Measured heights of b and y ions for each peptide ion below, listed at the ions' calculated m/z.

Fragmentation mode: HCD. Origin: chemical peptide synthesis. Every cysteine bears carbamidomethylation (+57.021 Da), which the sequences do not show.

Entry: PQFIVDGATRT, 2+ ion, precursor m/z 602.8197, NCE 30
120.066 12 y1
226.119 100 b2
360.188 2 y7^2
373.187 58 b3
377.214 3 y3
486.271 21 b4
490.264 2 y9^2
505.273 44 y5
543.291 3 b10^2
585.340 10 b5
620.300 45 y6
700.366 6 b6
719.368 59 y7
832.452 35 y8
979.521 91 y9
1107.579 10 y10

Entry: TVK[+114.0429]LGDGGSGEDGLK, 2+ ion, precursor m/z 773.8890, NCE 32
147.113 6 y1
201.123 7 b2
317.218 15 y3
432.245 10 y4
443.261 30 b3
556.345 8 b4
561.288 3 y5
618.309 7 y6
673.831 21 y13^2
705.341 6 y7
762.363 7 y8
819.384 33 y9
934.411 12 y10
991.433 100 y11
1104.517 67 y12
1346.655 14 y13

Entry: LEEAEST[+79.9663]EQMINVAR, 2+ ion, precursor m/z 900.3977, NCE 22
175.119 17 y1
243.134 19 b2
246.156 30 y2
345.224 22 y3
372.177 17 b3
443.214 18 b4
459.267 100 y4
572.256 36 b5
572.352 27 y5
659.288 6 b6
703.392 43 y6
714.813 9 y12^2
779.334 31 y13^2
831.451 43 y7
843.856 6 y14^2
960.493 21 y8
969.345 14 b8
1097.403 18 b9
1141.507 11 y9
1228.539 40 y10
1341.528 26 b11
1357.582 9 y11
1428.619 11 y12
1554.639 9 b13

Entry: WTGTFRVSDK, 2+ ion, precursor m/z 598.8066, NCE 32
147.113 31 y1
262.140 8 y2
288.134 22 b2
349.172 8 y3
426.732 1 y7^2
448.240 3 y4
455.243 14 y8^2
505.767 26 y9^2
604.341 6 y5
749.373 4 b6
751.410 11 y6
848.441 2 b7
852.457 9 y7
909.479 100 y8
935.473 4 b8
1010.527 60 y9
1050.500 19 b9

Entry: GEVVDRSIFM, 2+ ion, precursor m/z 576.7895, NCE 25
150.058 48 y1
187.071 40 b2
286.140 34 b3
297.127 96 y2
372.188 2 b7^2
385.208 5 b4
428.730 5 b8^2
434.223 2 y7^2
483.758 11 y8^2
502.264 6 b9^2
548.279 2 y9^2
653.344 6 y5
656.336 5 b6
743.368 8 b7
768.371 40 y6
856.452 100 b8
867.439 63 y7
966.508 25 y8
1003.521 42 b9

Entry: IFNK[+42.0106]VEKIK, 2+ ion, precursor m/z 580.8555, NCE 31
147.113 27 y1
260.197 14 y2
261.160 27 b2
375.203 7 b3
388.292 14 y3
450.779 31 y7^2
517.334 23 y4
524.313 97 y8^2
545.308 12 b4
616.403 36 y5
644.377 8 b5
773.419 7 b6
786.508 26 y6
900.551 100 y7
1014.598 18 b8
1047.620 38 y8

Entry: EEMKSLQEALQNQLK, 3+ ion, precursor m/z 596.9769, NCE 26
147.113 14 y1
259.092 10 b2
260.197 9 y2
315.682 7 y5^2
372.224 19 y6^2
388.255 5 y3
390.133 1 b3
407.743 6 y7^2
423.705 2 b7^2
472.264 3 y8^2
488.226 10 b8^2
502.298 43 y4
523.745 10 b9^2
536.293 4 y9^2
580.287 2 b10^2
630.357 100 y5
700.399 10 y12^2
701.338 14 b12^2
743.441 84 y6
765.367 3 b13^2
765.919 28 y13^2
814.478 44 y7
821.909 2 b14^2
830.440 3 y14^2
846.403 4 b7
943.521 35 y8
975.445 4 b8
1046.482 13 b9
1159.566 2 b10

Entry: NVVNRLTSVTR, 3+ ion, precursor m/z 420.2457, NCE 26
175.119 1 y1
214.119 7 b2
276.167 1 y2
375.235 1 y3
416.754 2 y7^2
462.267 5 y4
473.775 19 y8^2
523.309 100 y9^2
563.315 3 y5
572.844 7 y10^2

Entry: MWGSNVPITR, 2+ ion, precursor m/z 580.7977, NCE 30
175.119 10 y1
276.167 3 y2
318.127 20 b2
375.149 4 b3
486.303 43 y4
515.277 5 y9^2
585.372 8 y5
675.292 2 b6
699.415 9 y6
786.447 12 y7
843.468 100 y8
1029.548 11 y9

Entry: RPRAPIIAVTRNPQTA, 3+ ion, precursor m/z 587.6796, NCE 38
191.103 61 y2
205.635 42 b3^2
241.153 24 b4^2
254.161 9 b2
289.680 12 b5^2
346.222 48 b6^2
402.764 55 b7^2
416.214 21 y4
438.282 64 b8^2
487.817 27 b9^2
538.340 18 b10^2
616.391 15 b11^2
673.412 27 b12^2
676.388 9 y13^2
686.358 15 y6
691.436 15 b6
721.939 15 b13^2
785.968 21 b14^2
787.406 55 y7
802.965 52 y15^2
875.557 9 b8
886.474 64 y8
957.511 100 y9
1070.595 45 y10
1280.732 21 y12
1351.769 9 y13

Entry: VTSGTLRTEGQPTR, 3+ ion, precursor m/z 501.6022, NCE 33
175.119 3 y1
201.123 8 b2
373.219 4 y3
529.291 2 y9^2
558.299 3 y5
579.815 3 y10^2
608.326 14 y11^2
651.842 100 y12^2
687.342 1 y6
702.365 53 y13^2
788.390 2 y7

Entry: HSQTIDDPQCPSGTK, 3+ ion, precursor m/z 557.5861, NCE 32
147.113 7 y1
225.098 19 b2
227.606 1 b4^2
245.137 5 y5^2
248.160 3 y2
284.148 4 b5^2
305.182 12 y3
325.152 8 y6^2
353.157 11 b3
389.182 1 y7^2
392.214 11 y4
399.175 1 b7^2
437.708 84 y8^2
447.701 5 b8^2
454.204 49 b4
489.267 88 y5
495.221 4 y9^2
567.289 18 b5
591.746 1 b10^2
649.297 83 y6
682.315 30 b6
777.356 22 y7
797.342 100 b7
874.409 44 y8
894.395 4 b8
989.436 6 y9
1022.454 10 b9
1104.463 9 y10

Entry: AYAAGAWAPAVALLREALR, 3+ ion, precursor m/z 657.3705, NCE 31
175.119 6 y1
235.108 49 b2
306.145 42 b3
359.240 3 y3
377.182 4 b4
434.203 5 b5
505.241 5 b6
604.877 33 y11^2
640.396 38 y12^2
691.320 2 b7
733.436 77 y13^2
768.954 26 y14^2
797.465 100 y15^2
832.983 62 y16^2
868.502 58 y17^2
1208.747 1 y11